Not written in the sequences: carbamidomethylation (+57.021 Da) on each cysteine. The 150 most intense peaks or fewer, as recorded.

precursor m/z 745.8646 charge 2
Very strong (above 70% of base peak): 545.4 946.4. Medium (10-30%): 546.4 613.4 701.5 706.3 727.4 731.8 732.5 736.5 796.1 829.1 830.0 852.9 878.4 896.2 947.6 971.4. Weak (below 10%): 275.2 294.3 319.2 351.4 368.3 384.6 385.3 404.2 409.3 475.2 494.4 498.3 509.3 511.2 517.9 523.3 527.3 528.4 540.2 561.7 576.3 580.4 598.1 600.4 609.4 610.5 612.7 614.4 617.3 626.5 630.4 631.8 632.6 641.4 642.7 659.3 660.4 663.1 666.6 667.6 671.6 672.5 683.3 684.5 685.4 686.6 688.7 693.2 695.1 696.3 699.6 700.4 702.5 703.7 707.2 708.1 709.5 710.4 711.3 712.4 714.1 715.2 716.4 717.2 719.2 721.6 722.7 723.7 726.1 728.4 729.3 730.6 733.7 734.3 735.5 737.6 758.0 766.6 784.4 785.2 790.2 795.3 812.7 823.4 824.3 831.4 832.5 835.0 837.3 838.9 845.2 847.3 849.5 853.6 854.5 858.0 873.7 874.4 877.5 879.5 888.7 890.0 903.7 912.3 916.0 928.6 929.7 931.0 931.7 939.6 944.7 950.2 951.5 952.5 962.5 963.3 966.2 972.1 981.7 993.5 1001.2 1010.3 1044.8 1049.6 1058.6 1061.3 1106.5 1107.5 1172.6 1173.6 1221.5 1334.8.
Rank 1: RIDIDAFDPESGR (prob. 99%)
Elemental formula: C63H99N19O23
Matched intensity: 39%
Bond coverage: 6 of 12
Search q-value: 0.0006
Protein: Actin-related protein 2/3 complex subunit 5 (ARC15, P40518)
Position in protein: 7-19
Protein's organism: Saccharomyces cerevisiae
Precursor neutral mass: 1489.715 Da
Stretches of unproven order: R1-D3, I4-D5, P9-E10, S11-R13
Marked peaks: 319.2 (y(3)), 385.3 (b(3)), 527.3 (y(5)-18), 545.4 (y(5)), 546.4 (y(5) 13C), 613.4 (b(5)), 614.4 (b(5) 13C), 684.5 (b(6)), 831.4 (b(7)), 878.4 (y(8)), 879.5 (y(8) 13C), 946.4 (b(8)), 947.6 (b(8) 13C), 1106.5 (y(10)), 1107.5 (y(10) 13C), 1172.6 (b(10)), 1173.6 (b(10) 13C)

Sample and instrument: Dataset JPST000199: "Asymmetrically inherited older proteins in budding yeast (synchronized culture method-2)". The sample was sourced from Saccharomyces cerevisiae. Virgin G1 cells cell-surface biotinylated, one synchronized cycle with stable-isotope amino acid labelling of new proteins; mothers and daughters separated; proteins fractionated (24 fractions) and analysed by LC-MS/MS on LTQ Orbitrap. Conditions of this sample: run type: fraction series; material: mother cells; time: one synchronized cell cycle from virgin G1 cells; fraction: 3. The proteins had been digested by trypsin. Instrument of acquisition: LTQ Orbitrap. Fragment tolerance: 0.5 m/z.